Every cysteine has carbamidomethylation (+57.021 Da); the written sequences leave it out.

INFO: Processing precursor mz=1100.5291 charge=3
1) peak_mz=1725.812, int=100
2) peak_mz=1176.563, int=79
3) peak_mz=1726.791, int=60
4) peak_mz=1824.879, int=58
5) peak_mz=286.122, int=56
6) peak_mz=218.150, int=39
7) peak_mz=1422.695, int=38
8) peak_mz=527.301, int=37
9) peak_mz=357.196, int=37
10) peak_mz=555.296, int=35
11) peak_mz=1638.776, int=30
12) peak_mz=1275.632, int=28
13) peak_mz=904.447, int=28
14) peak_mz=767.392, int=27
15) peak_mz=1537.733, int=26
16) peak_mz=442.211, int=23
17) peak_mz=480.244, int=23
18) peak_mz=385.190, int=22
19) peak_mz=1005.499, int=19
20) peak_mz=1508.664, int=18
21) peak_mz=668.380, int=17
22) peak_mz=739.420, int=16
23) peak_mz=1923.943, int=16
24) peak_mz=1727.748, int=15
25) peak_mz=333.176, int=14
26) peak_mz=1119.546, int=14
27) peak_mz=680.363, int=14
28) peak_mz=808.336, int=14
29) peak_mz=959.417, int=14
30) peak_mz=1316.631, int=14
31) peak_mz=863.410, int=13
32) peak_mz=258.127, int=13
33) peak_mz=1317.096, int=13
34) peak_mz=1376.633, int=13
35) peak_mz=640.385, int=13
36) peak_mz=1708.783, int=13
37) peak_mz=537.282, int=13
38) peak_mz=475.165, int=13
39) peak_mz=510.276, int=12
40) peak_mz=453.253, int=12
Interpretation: GPMVGILAYTEDEVVSTDFVGNTHSSIFDAK, probability 0.99
Calculated monoisotopic mass: 3298.5704 Da; From protein: Glyceraldehyde-3-phosphate dehydrogenase (GAPDHS, A0A8U0RYL2); Protein positions: 339-369; Order not fixed by the main ion series: G1-M3, Y9-E13, S26-I27, A30-K31
Annotation:
y2: 218.150
y3: 333.176
y4: 480.244
y6: 680.363
y7: 767.392
y8: 904.447
y9: 1005.499
y10: 1119.546
y11: 1176.563
y12: 1275.632
y13: 1422.695
y14: 1537.733
y15: 1638.776
y16: 1725.812
y16++: 863.410
y17: 1824.879
y18: 1923.943
b3: 286.122
b4: 385.190
b5: 442.211
b6: 555.296
b7: 668.380
b8: 739.420
b13: 1376.633
y16-NH3: 1708.783
b6-H2O: 537.282
a3: 258.127
a4: 357.196
a6: 527.301
a7: 640.385
int(TEDE): 475.165

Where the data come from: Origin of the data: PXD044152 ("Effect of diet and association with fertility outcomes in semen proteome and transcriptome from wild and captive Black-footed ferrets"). The sample was sourced from Mustela nigripes. Experimental condition: material: semen (pooled by diet group); method: C18 nanoLC 60 min, Orbitrap Exploris 480, data-dependent acquisition. Enzyme used for proteolysis: trypsin.